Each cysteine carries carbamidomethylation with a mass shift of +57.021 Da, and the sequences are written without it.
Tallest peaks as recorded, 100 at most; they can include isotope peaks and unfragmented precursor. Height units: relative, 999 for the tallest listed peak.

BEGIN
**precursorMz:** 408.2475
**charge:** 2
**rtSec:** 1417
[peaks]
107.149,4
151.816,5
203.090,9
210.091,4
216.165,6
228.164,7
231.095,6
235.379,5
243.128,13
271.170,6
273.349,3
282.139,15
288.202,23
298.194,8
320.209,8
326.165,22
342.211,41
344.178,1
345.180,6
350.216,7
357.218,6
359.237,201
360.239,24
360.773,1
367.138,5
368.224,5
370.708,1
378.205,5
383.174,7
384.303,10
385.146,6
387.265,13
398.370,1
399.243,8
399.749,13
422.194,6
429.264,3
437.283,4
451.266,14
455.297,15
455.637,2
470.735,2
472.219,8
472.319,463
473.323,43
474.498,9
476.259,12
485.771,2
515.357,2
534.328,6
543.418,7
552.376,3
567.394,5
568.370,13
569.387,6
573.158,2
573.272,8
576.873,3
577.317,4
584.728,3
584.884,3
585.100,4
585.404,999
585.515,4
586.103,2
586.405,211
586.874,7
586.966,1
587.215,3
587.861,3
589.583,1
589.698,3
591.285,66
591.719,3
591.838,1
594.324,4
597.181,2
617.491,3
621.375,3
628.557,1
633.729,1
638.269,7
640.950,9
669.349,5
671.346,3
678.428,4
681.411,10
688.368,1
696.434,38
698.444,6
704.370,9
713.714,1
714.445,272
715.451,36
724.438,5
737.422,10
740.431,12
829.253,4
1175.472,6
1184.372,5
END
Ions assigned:
ion	m/z
b2	231.095
y2	288.202
b3-H2O	326.165
y3-NH3	342.211
b3	344.178
y3	359.237
y3 isotope	360.239
parent-H2O++	399.243
y4-NH3	455.297
y4	472.319
y4 isotope	473.323
y5	585.404
y5 isotope	586.405
y6-H2O	696.434
y6	714.445
y6 isotope	715.451
Leading candidate: TEILALR, good; else TELLAIR, speculative
I/L variants: identical fragment masses.
Elemental formula: C36H66N10O11
Error: -13.2 ppm
Matched intensity: 82%
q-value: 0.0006
Specificity: one end was not made by the enzyme
Stretches of unproven order: L6-R7

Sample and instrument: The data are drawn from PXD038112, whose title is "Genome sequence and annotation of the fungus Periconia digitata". Biological source: Periconia digitata. Conditions of this sample: strain: Y3 (CNCM I-4278); material: mycelium. Protein digestion was performed with trypsin. What were the spectra measured on? timsTOF Pro.